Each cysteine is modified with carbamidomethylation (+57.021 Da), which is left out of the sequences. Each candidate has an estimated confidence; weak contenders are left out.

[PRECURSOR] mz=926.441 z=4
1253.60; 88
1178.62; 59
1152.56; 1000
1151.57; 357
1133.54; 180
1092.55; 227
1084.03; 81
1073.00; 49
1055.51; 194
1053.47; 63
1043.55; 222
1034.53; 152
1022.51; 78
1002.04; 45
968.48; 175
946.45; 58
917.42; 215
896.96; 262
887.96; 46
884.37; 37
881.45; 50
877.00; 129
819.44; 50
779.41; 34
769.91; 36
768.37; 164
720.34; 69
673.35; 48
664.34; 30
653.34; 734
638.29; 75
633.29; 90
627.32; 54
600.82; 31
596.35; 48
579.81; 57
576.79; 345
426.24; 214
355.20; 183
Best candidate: ESQLAHIKDEPPPLS(ph)PAPLT(ph)PATPSSLDPFFSR (prob. 0.85)
Modifications: phosphorylation on S15 and phosphorylation on T20 | Chemical formula: C161H250N40O56P2 | Monoisotopic mass: 3701.7420 Da | Protein match: E3 ubiquitin-protein ligase HUWE1 (HUWE1, Q7Z6Z7) | Residues: 3905-3937 | Protein's organism: Homo sapiens | Residues the ladder does not order: E1-I7, K8-D9, P13-A22, P29-R33
Peak identities: 576.79 (y10++); 627.32 (y11++); 653.34 (y5); 664.34 (b12-H2O++); 673.35 (b12++); 768.37 (y6); 769.91 (b14-NH3++); 779.41 (b7); 881.45 (y7); 896.96 (b17-H3PO4++); 968.48 (y8); 1002.04 (b19-H3PO4++); 1022.51 (b9); 1055.51 (y9); 1092.55 (b20-H3PO4++); 1133.54 (b10-H2O); 1151.57 (b10); 1152.56 (y10); 1253.60 (y11)

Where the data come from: Taxon: Homo sapiens. Experimental condition: strain: HL-60; material: acute myeloid leukaemia cell line cells; health: acute myeloid leukaemia; extract: phosphopeptide enrichment (TiO2). Digestion enzyme: trypsin. Spectra were acquired on Q Exactive.